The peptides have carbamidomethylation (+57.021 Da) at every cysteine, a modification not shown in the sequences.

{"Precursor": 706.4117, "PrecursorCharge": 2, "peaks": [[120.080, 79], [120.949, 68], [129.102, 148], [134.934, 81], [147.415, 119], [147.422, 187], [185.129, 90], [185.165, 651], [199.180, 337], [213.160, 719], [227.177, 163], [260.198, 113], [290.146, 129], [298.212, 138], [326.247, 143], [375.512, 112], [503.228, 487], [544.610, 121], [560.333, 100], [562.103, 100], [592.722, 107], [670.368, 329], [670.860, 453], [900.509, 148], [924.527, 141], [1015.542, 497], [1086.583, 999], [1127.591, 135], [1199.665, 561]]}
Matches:
1. LVIADVNQIADLK [90%]
Modifications: none
Calculated monoisotopic mass: 1410.8082 Da
Intensity explained: 59%
Bond coverage: 5 of 12
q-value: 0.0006
Neutral mass: 1410.809 Da
Ions assigned: 129.102 [y1-H2O] | 185.129 [internal IA] | 185.165 [a2] | 213.160 [b2] | 260.198 [y2] | 326.247 [b3] | 670.368 [y6-NH3] | 900.509 [y8] | 1015.542 [y9] | 1086.583 [y10] | 1199.665 [y11]

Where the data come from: The study's record names Spodoptera frugiperda and Trichoplusia ni. Proteins were cut into peptides with trypsin. Charge deconvolution was applied to those fragments whose charge was readable.